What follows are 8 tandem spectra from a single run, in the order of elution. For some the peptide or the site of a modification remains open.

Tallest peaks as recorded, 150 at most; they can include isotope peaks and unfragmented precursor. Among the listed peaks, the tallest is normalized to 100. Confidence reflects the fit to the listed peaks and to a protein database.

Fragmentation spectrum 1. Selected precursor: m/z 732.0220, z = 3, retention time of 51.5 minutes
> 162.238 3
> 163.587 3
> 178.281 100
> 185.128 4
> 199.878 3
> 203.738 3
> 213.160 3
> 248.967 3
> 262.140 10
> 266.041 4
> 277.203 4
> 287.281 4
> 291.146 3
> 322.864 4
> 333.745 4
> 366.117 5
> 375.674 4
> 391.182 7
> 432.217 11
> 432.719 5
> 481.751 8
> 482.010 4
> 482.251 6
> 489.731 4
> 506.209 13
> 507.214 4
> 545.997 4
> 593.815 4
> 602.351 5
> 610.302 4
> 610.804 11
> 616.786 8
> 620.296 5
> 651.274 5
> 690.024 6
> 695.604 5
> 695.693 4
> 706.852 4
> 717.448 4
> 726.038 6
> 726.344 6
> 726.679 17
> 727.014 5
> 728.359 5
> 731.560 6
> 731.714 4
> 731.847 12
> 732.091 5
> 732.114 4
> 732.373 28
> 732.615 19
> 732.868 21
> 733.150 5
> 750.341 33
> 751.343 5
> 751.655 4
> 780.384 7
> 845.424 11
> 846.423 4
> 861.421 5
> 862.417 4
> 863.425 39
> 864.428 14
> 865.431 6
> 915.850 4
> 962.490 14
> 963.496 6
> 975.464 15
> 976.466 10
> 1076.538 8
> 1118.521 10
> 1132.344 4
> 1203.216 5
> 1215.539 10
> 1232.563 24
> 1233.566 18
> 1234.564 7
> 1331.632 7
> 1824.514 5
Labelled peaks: nothing assigned
Possible identities: none found

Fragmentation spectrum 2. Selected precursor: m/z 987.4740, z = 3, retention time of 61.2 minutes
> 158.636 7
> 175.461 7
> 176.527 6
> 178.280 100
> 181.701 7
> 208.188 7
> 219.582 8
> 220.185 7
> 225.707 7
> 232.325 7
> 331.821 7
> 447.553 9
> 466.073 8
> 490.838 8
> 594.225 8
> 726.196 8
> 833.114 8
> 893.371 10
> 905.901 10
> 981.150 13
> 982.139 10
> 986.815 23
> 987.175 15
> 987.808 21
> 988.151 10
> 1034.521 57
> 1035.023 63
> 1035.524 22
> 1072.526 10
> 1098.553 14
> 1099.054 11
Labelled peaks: nothing assigned
Possible identities: unidentified

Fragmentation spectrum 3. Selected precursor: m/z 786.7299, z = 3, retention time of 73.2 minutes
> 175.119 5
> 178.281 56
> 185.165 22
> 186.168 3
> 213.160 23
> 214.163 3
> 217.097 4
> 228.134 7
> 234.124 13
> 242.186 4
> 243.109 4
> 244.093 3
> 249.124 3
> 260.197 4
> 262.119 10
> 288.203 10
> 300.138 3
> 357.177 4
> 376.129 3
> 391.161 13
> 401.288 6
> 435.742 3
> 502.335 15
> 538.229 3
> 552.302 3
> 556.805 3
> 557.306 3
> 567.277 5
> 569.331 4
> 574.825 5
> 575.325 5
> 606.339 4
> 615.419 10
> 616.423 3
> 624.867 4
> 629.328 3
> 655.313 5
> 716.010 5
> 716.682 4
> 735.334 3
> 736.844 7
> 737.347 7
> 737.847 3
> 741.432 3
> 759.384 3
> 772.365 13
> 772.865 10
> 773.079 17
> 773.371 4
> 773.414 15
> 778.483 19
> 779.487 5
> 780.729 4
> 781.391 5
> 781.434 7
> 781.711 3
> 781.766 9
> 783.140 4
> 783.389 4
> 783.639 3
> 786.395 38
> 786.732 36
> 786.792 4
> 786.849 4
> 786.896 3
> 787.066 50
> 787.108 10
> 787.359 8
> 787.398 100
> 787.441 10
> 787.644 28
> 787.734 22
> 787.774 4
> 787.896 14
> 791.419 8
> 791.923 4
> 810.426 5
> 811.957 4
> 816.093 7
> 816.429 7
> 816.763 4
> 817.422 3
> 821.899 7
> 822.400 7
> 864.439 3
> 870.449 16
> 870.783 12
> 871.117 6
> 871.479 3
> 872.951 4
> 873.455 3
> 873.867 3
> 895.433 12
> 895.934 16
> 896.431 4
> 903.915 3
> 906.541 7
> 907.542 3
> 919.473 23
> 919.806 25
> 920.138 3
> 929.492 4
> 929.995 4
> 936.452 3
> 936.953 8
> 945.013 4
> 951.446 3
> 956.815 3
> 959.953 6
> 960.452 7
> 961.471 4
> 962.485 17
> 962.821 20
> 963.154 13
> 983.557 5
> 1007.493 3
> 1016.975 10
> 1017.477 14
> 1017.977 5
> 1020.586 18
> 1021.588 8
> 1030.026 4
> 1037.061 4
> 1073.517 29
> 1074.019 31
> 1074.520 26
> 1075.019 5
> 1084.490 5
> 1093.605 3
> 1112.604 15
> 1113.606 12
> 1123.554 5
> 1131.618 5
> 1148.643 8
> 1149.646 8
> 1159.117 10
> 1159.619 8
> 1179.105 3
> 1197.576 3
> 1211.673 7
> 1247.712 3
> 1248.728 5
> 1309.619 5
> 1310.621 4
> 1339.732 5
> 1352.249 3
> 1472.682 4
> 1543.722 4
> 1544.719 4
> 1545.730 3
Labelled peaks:
- p^3, 786.732
- y19^2 iso1, 1074.019
- y19^2, 1073.517
- y19^2 iso2, 1074.520
- b2, 213.160
- a2, 185.165
- y16^2 iso1, 895.934
- y18^2 iso1, 1017.477
- int(NEF), 391.161
- y14^2, 772.365
- y16^2, 895.433
- y18^2, 1016.975
- y14^2 iso1, 772.865
- y13^2, 736.844
- y15^2 iso1, 822.400
- y17^2 iso1, 960.452
- y15^2, 821.899
- y13^2 iso1, 737.347
- y17^2, 959.953
- y5, 567.277
- y12^2, 655.313
- y19^2 iso3, 1075.019
- y18^2 iso2, 1017.977
- y19^3, 716.010
- y12, 1309.619
- y14 iso1, 1544.719
- y14^2 iso2, 773.371
- y13, 1472.682
- b5, 569.331
- y14, 1543.722
- p-H2O^3, 780.729
- y12 iso1, 1310.621
- int(LNE), 357.177
- y16^2 iso2, 896.431
- y9, 961.471
- y14 iso2, 1545.730
- b5-NH3, 552.302
- a2 iso1, 186.168
- y13^2 iso2, 737.847
- b2 iso1, 214.163
- y17-NH3^2, 951.446
- y7, 817.422
Possible identities:
* LVLNEFVAYSNFGSHIGEFSK, 99%
Formula: C110H160N26O32
Explained intensity: 28%
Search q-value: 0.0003
Source protein: Uncharacterized transporter YutK (yutK, O32115)
Order not fixed by the main ion series: L1-V2, S10-F12, G13-S14, H15-I16, G17-K21

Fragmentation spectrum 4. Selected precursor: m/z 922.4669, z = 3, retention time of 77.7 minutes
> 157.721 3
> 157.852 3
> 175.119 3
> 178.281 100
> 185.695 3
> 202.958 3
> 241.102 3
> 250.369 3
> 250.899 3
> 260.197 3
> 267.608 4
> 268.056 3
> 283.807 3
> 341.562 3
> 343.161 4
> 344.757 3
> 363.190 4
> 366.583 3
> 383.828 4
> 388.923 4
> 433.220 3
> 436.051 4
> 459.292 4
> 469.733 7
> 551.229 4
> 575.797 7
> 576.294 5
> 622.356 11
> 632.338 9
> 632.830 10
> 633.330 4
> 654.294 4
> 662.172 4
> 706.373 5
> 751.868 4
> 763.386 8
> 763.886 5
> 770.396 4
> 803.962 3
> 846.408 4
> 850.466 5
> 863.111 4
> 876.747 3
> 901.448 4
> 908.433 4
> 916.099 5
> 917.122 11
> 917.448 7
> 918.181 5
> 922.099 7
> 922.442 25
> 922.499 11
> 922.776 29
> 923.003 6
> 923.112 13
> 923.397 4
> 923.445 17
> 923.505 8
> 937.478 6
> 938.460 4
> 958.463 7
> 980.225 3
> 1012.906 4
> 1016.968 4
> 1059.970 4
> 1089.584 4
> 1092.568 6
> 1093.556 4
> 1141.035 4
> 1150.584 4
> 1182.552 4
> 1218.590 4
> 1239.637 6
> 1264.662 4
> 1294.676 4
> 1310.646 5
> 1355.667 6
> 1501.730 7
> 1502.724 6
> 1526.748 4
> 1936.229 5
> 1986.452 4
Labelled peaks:
- y6, 622.356
- b11^2, 632.338
- b13^2, 763.386
- b16^2, 958.463
- b10^2, 575.797
- b8, 937.478
- y8, 850.466
- b10^2 iso1, 576.294
- b13^2 iso1, 763.886
- b10, 1150.584
- b20^2, 1182.552
- y5, 459.292
- y13^2, 751.868
- int(EVN), 343.161
- y10, 1093.556
- y2, 260.197
Possible identities:
* RPEQPSIEVNLFDFDQEVYGAAIK, 60%
* RPEQPSIEVNLFDFNQEVYGAAIK picked at isotope +1, 25%

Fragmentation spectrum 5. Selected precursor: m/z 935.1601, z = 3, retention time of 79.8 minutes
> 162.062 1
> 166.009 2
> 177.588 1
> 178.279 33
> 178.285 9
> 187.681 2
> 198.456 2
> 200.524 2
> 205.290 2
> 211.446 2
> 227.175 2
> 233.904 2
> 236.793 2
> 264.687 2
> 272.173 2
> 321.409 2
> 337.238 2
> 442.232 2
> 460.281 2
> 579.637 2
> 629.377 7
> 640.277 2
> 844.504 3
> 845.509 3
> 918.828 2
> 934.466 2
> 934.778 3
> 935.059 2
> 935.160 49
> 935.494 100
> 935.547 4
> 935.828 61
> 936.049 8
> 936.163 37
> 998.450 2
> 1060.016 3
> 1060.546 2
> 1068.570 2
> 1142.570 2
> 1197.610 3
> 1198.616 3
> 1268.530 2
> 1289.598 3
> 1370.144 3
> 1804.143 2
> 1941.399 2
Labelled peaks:
- p^3 iso1, 935.494
- p^3 iso2, 935.828
- p^3, 935.160
- p^3 iso3, 936.163
- y5, 629.377
- y7, 844.504
- b11 iso1, 1198.616
- b11, 1197.610
- y7 iso1, 845.509
- b10, 1068.570
- y2, 272.173
Possible identities:
* DADIDRVLGLELGSNDYISKPFLPR, 60%

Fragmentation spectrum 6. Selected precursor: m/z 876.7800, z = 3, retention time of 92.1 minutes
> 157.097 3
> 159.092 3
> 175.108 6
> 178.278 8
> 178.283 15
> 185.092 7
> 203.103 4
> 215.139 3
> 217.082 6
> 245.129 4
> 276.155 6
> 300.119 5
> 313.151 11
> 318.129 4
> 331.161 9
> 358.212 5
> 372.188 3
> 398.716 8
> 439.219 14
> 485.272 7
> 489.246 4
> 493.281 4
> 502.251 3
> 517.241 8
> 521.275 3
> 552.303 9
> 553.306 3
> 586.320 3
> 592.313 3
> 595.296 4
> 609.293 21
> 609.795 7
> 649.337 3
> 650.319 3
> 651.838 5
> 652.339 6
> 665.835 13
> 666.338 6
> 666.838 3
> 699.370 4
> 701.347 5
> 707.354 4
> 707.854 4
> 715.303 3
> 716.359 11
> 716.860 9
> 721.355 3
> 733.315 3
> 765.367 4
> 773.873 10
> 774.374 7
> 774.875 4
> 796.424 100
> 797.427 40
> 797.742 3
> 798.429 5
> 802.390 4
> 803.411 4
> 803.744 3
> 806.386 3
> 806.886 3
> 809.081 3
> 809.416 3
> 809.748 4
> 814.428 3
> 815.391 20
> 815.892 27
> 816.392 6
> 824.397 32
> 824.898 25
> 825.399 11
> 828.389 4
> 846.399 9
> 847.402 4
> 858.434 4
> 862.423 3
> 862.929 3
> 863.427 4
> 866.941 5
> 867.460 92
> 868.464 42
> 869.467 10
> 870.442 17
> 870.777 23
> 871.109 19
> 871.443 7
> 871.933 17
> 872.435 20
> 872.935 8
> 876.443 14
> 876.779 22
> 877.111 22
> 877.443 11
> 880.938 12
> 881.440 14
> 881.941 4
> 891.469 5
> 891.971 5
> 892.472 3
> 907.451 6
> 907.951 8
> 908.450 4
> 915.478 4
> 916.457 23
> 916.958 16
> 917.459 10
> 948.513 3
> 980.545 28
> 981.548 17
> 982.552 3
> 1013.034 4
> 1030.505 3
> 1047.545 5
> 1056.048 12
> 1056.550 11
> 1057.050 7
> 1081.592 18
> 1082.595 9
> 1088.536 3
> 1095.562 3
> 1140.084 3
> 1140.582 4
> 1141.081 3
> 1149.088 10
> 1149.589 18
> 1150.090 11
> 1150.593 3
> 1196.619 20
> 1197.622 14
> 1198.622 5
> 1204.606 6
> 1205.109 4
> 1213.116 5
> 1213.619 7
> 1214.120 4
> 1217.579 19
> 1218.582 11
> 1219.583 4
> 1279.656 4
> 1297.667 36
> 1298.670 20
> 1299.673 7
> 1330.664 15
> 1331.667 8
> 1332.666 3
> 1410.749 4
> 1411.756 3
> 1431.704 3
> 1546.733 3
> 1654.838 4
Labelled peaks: nothing assigned
Possible identities: none found
Several fragments fit a peptide of similar m/z: TTQWSEIKNEITDTLAPFLYEK (3+, m/z 876.45): b2 203.103, y2 276.155, b3 331.161, y3 439.219, b4 517.241, y4 552.303, y5 699.370, b6 733.315, y6 796.424, b7 846.399, y7 867.460, y8 980.545, y9 1081.592, b9 1088.536, y10 1196.619, b10 1217.579, y11 1297.667, b11 1330.664, y12 1410.749, b12 1431.704, b13 1546.733

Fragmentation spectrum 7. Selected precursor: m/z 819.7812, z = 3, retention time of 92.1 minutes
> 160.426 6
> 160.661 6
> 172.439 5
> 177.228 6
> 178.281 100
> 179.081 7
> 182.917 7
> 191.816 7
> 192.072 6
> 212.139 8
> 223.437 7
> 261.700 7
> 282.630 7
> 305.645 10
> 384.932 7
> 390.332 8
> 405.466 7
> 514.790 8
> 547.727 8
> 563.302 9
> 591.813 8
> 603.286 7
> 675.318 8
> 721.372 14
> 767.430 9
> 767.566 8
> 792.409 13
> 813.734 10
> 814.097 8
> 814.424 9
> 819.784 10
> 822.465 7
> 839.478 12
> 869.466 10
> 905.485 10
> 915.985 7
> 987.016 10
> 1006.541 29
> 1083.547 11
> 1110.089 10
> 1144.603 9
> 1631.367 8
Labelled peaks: nothing assigned
Possible identities: no confident match

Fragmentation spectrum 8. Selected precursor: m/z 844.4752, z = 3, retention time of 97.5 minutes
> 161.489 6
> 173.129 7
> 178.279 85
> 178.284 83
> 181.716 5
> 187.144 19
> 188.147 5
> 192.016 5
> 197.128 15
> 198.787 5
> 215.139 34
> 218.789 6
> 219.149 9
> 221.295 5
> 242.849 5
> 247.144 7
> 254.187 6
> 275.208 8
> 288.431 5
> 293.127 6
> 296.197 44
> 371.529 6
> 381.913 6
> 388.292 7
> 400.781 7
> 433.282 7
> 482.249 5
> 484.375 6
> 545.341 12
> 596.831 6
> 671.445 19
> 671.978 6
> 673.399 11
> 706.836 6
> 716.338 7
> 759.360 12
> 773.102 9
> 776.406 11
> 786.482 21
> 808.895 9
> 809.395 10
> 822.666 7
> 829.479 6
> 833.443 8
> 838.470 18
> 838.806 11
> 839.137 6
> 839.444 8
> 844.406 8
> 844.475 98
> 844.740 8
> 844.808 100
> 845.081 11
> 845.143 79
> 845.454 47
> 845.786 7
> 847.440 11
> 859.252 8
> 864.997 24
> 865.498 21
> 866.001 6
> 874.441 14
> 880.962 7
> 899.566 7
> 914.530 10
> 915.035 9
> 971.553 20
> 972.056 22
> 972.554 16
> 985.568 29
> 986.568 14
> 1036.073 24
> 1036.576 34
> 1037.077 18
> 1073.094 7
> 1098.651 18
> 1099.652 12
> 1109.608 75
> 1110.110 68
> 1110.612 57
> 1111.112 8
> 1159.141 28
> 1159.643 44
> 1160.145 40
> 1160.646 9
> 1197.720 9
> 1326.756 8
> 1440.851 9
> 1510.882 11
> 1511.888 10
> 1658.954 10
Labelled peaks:
- p^3 iso1, 844.808
- p^3, 844.475
- p^3 iso2, 845.143
- y20^2, 1109.608
- y20^2 iso1, 1110.110
- y20^2 iso2, 1110.612
- b3-H2O, 296.197
- y21^2 iso1, 1159.643
- y21^2 iso2, 1160.145
- b2, 215.139
- y19^2 iso1, 1036.576
- y9, 985.568
- y21^2, 1159.141
- y16^2, 864.997
- y19^2, 1036.073
- y18^2 iso1, 972.056
- y16^2 iso1, 865.498
- y18^2, 971.553
- y6, 671.445
- a2, 187.144
- y10, 1098.651
- p-H2O^3, 838.470
- y19^2 iso2, 1037.077
- y18^2 iso2, 972.554
- b2-H2O, 197.128
- y9 iso1, 986.568
- y10 iso1, 1099.652
- y14, 1510.882
- p-H2O^3 iso1, 838.806
- y17^2, 914.530
- y14 iso1, 1511.888
- y21^3, 773.102
- y17^2 iso1, 915.035
- int(VF-CO), 219.149
- y21^2 iso3, 1160.646
- y11, 1197.720
- y2, 275.208
- y12, 1326.756
- y20^2 iso3, 1111.112
- y3, 388.292
- int(VF), 247.144
- y16^2 iso2, 866.001
- p-H2O^3 iso2, 839.137
- y15^2, 829.479
- a2 iso1, 188.147
Possible identities:
* LTVFENVAFALEVIGEQPSVIKK, 99%
Formula: C118H191N27O34
Explained intensity: 67%
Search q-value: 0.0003
Source protein: Cell division ATP-binding protein FtsE (ftsE, O34814)
Order not fixed by the main ion series: L1-T2, A10-L11, G15-Q17, P18-V20

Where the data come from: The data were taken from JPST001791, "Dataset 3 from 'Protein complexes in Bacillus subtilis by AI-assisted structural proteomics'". Source species: Bacillus subtilis subsp. subtilis str. 168. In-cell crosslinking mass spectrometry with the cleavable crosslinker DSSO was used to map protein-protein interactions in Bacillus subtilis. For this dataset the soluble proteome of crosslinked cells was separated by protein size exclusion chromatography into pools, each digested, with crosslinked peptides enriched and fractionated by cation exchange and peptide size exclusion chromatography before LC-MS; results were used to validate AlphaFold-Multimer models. Recorded for this sample: strain: 168; material: cells, soluble proteome; treatment: in-cell crosslinking with DSSO; extract: crosslinked peptides enriched by cation exchange and size exclusion chromatography. The proteins underwent trypsin digestion. The instrument was Orbitrap Fusion Lumos.